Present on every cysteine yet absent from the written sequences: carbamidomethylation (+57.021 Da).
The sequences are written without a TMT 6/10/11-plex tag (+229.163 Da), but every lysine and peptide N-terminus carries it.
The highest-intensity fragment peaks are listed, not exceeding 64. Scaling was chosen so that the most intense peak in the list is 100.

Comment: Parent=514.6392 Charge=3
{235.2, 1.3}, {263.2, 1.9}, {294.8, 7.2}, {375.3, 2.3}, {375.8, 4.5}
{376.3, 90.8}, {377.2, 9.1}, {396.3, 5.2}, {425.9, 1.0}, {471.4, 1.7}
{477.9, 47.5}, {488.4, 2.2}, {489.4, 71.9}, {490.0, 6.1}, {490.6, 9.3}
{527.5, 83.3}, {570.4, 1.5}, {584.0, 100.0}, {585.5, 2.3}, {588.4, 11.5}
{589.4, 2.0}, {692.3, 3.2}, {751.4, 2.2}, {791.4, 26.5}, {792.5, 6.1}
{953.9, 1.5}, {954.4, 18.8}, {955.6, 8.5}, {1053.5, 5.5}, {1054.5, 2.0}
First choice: FEGEVYVLK, probability 0.99
Theoretical neutral mass: 1540.8907 Da
Matched intensity: 92%
Stretches of unproven order: F1-E4
Peak labels: b8^2+ 584.0, y1 or y4^2+ 376.3, b7^2+ 527.5, y2 489.4, b6^2+ 477.9, b5 791.4, b6 954.4, y3 588.4, b6 13C 955.6, y3^2+ 294.8, b5 13C 792.5, b7 1053.5, b5^2+ 396.3, b4 692.3, y4 751.4, b2-H2O 488.4, y3 13C 589.4, b7 13C 1054.5, y3-H2O 570.4

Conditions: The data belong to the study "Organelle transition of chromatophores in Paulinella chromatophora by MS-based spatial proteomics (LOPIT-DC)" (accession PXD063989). The sample was obtained from Paulinella chromatophora. Recorded for this sample: material: cells; channels: 10 differential centrifugation fractions plus whole cell lysate. Protease for the digest: trypsin. The mass spectrometer used was Orbitrap Fusion Lumos, with CID as the fragmentation method. Expect fragment mass errors of up to 0.5 m/z.